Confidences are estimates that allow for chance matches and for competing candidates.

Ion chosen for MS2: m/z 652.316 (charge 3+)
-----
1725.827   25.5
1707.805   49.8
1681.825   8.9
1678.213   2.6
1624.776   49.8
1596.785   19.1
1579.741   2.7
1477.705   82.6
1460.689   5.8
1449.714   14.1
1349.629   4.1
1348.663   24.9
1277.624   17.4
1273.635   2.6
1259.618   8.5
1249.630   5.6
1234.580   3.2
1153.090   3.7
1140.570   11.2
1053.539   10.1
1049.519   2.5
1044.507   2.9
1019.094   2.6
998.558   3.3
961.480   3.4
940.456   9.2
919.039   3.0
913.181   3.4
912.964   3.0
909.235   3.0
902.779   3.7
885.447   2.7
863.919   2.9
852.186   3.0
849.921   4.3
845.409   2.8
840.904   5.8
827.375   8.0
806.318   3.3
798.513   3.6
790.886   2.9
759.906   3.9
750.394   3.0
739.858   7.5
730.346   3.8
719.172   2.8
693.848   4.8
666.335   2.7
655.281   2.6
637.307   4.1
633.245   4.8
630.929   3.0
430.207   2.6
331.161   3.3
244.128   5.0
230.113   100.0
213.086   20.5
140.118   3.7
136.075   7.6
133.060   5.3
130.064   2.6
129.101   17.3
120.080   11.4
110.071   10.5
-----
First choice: KDWSFYLLSHAEFTPN [0.99]
Bonds covered: 12 of 15
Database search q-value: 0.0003
Observed mass: 1953.926 Da
Order not fixed by the main ion series: K1-D2, S4-Y6
Ion assignments: 133.060 (y1), 230.113 (y2), 331.161 (y3), 244.128 (b2), 430.207 (b3), 827.375 (b6), 940.456 (b7), 1053.539 (b8), 1140.570 (b9), 1277.624 (b10), 1348.663 (b11), 1477.705 (b12), 1624.776 (b13), 1725.827 (b14), 213.086 (y2-NH3), 637.307 (y11-H2O 2+), 1259.618 (b10-H2O), 1460.689 (b12-NH3), 730.346 (b12-H2O 2+), 1707.805 (b14-H2O), 1249.630 (a10), 1449.714 (a12), 1596.785 (a13), 110.071 (immonium H), 120.080 (immonium F), 136.075 (immonium Y)

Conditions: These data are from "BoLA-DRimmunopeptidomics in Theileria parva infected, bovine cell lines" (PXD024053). Sampled organism(s): Bos taurus. Which protease was used? None; the peptides were measured undigested.